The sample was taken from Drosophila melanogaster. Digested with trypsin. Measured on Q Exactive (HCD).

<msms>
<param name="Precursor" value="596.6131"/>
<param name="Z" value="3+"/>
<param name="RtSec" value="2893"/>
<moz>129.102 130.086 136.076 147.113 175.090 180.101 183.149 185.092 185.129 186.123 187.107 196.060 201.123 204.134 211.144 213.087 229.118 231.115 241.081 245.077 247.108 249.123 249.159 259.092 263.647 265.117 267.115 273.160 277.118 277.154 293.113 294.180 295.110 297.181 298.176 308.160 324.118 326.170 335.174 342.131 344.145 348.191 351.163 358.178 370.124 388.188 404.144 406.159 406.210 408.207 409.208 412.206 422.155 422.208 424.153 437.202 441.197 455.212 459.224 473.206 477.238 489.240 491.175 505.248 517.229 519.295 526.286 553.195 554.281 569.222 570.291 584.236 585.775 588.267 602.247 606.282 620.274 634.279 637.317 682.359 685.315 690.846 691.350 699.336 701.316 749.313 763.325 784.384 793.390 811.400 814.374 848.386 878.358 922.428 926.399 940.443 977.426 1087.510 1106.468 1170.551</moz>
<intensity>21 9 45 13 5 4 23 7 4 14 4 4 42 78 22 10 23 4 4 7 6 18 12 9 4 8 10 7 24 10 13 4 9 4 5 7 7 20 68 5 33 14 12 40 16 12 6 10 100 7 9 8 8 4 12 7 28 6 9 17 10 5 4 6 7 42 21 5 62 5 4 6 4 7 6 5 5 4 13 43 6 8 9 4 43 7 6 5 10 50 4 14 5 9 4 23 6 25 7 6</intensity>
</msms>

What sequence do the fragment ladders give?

The precursor has m/z 596.6131 and charge 3+, which gives a neutral mass of 1786.817 Da.

y ions read from the C-terminal end; the starting point is water plus a proton (19.018):
y1 147.113: +128.095 = K
y2 204.134: +57.021 = G
y3 335.174: +131.040 = M
y4 406.210: +71.036 = A
y5 519.295: +113.085 = L/I
y6 682.359: +163.064 = Y
y7 811.400: +129.041 = E
y8 940.443: +129.043 = E
y9 1087.510: +147.067 = F
Taking the last y ion from MH+ leaves 700.31 = a stretch that the mass alone does not identify

With a proton (1.007) as the starting point, the b ladder from the N-terminus reads:
b2 229.118: +228.111 = possibly D + L/I, or E + V, or M + P (order not shown)
b3 344.145: +115.027 = D
b4 441.197: +97.052 = P
b5 554.281: +113.084 = L/I
b6 701.316: +147.035 = M(+15.99)
b7 848.386: +147.070 = F
b8 977.426: +129.040 = E
b9 1106.468: +129.042 = E

So far the sequence reads [gap 228.111]DPLM(+15.99)FEEYLAMGK, with masses in place of the unread parts. Mass does not tell L from I, so L stands for either.

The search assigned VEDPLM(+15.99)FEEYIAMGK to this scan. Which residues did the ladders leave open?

- VE: calculated 228.111, observed 228.111
Calculated mass 1786.816 Da; observed 1786.817 Da.

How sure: 99%
Peak annotations:
- 406.210: y4
- 204.134: y2
- 335.174: y3
- 554.281: b5
- 811.400: y7
- 136.076: imm. Y
- 701.316: b6
- 682.359: y6
- 519.295: y5
- 201.123: a2
- 358.178: internal-PLM(+15.99)
- 344.145: b3
- 441.197: b4
- 1087.510: y9
- 277.118: internal-FE
- 183.149: internal-PL-CO
- 229.118: b2
- 940.443: y8
- 211.144: internal-PL
- 526.286: a5
- 129.102: y1-H2O
- 326.170: internal-DPL
- 249.123: internal-FE-CO
- 473.206: internal-DPLM(+15.99)
- 186.123: y2-H2O
- 848.386: b7
- 348.191: internal-YIA
- 147.113: y1
- 637.317: b6-CH4SO
- 293.113: internal-EY
- 424.153: internal-M(+15.99)FE
- 249.159: internal-YI-CO
- 213.087: internal-DP
- 277.154: internal-YI
- 793.390: y7-H2O
- 267.115: internal-M(+15.99)F-CO
- 406.159: internal-FEE
- 259.092: internal-EE
- 922.428: y8-H2O
- 295.110: internal-M(+15.99)F
- 130.086: y1-NH3
- 265.117: internal-EY-CO
- 422.155: internal-EEY
- 245.077: internal-ED
- 324.118: internal-EDP-H2O
- 1106.468: b9
- 185.092: internal-DP-CO
- 404.144: internal-EEY-H2O
- 1170.551: y10-CH4SO
- 977.426: b8
- 455.212: internal-EDPL
- 505.248: internal-PLM(+15.99)F
- 569.222: internal-FEEY
- 784.384: b7-CH4SO
- 553.195: internal-M(+15.99)FEE
- 342.131: internal-EDP
- 241.081: internal-EE-H2O
- 187.107: y2-NH3
- 185.129: internal-IA